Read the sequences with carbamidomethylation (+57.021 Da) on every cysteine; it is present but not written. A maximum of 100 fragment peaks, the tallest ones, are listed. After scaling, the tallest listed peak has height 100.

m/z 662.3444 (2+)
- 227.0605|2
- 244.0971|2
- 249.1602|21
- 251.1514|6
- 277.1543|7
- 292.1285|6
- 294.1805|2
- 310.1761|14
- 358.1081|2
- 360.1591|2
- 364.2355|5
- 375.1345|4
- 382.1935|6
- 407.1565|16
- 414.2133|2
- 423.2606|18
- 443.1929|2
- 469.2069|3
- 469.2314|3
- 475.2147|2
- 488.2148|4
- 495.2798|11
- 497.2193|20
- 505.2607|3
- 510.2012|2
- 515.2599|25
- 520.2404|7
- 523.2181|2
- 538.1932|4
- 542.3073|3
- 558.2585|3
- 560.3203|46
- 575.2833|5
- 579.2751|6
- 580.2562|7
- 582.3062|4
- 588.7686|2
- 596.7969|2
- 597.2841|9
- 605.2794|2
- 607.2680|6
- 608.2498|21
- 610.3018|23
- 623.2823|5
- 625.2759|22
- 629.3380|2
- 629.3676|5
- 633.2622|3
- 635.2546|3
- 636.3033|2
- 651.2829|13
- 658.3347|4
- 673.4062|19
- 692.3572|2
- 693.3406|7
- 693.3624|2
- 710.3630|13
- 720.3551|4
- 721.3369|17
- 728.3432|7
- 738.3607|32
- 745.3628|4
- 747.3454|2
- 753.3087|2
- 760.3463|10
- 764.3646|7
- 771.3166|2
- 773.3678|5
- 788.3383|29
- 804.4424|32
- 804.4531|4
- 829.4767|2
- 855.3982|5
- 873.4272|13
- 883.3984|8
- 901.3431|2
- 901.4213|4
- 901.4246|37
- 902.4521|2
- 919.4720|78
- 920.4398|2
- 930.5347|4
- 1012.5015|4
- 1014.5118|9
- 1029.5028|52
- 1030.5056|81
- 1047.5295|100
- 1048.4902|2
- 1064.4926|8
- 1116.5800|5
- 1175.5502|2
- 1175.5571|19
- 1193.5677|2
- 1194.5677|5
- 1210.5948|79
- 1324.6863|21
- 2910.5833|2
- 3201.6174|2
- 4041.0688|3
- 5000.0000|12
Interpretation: IYQDMLHIYK (99%)
Chemical formula: C62H94N14O16S; Theoretical neutral mass: 1322.6693 Da; Bonds covered: 8 of 9; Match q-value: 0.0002; Order not fixed by the main ion series: Y9-K10
Annotation:
249.1602 → a2
251.1514 → internal-LH
277.1543 → b2
292.1285 → internal-YQ
310.1761 → y2
360.1591 → internal-DML
364.2355 → internal-LHI
375.1345 → internal-QDM
382.1935 → internal-MLH
407.1565 → internal-YQD
414.2133 → internal-HIY
423.2606 → y3
488.2148 → internal-QDML
497.2193 → internal-DMLH
515.2599 → y8-H2O 2+
520.2404 → b4
538.1932 → internal-YQDM
542.3073 → y4-H2O
560.3203 → y4
596.7969 → y9-H2O 2+
597.2841 → y9-NH3 2+
623.2823 → a5
651.2829 → b5
673.4062 → y5
747.3454 → b6-NH3
764.3646 → b6
804.4424 → y6
873.4272 → a7
901.4246 → b7
902.4521 → y7-NH3
919.4720 → y7
1014.5118 → b8
1030.5056 → y8-NH3
1047.5295 → y8
1193.5677 → y9-NH3
1210.5948 → y9

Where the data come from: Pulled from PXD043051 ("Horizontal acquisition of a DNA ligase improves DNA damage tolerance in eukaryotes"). The analysed material came from Adineta vaga. Conditions of this sample: material: whole animal soluble protein extract. Proteins were cut into peptides with trypsin. Acquisition was done on timsTOF Pro.